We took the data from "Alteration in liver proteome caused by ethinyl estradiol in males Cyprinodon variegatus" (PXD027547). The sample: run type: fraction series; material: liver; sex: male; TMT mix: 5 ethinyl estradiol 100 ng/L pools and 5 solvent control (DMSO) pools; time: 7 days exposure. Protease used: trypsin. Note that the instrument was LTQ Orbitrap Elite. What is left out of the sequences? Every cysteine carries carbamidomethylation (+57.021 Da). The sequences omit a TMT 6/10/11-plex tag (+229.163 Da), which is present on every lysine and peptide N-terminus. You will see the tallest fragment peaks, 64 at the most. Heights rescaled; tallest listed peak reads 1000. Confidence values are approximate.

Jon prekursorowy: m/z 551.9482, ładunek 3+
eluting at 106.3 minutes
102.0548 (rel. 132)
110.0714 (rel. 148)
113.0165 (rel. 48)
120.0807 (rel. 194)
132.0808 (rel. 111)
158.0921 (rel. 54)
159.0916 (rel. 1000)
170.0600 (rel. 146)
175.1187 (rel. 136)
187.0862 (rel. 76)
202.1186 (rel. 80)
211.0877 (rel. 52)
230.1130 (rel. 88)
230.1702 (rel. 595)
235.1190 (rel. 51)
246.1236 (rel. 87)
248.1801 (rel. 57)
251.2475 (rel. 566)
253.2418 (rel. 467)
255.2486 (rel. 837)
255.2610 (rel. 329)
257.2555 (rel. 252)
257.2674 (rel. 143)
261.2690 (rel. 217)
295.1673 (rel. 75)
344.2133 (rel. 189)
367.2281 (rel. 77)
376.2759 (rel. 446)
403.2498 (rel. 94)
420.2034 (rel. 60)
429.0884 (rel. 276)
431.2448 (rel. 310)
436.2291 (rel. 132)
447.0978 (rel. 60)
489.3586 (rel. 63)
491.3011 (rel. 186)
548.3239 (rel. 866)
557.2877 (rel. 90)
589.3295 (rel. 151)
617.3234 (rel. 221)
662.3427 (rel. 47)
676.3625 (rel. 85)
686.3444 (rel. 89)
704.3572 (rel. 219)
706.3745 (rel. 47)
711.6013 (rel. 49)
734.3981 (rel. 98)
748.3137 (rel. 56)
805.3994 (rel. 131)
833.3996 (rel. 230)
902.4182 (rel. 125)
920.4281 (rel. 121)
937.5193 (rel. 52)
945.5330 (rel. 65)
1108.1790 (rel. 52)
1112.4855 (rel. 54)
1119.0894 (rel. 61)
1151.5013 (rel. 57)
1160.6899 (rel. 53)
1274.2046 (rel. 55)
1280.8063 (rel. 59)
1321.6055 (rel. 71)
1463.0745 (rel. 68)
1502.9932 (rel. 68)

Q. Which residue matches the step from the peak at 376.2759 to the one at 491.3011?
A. gap=115.0252; residue=aspartate (D); residue mass=115.0269

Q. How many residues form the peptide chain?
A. Length: 10 residues.

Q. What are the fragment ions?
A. 376.2759 = y1 | 491.3011 = y2 | 548.3239 = y3 | 734.3981 = y4 | 344.2133 = b1 | 431.2448 = b2 | 617.3234 = b3 | 704.3572 = b4 | 833.3996 = b5 | 920.4281 = b6 | 686.3444 = b4-H2O | 902.4182 = b6-H2O | 403.2498 = a2 | 589.3295 = a3 | 676.3625 = a4 | 805.3994 = a5 | 102.0548 = imm(E) | 159.0916 = imm(W) | 230.1702 = tag ion

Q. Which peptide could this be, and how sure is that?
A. NSWSESWGDK 99%

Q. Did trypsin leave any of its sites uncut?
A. No.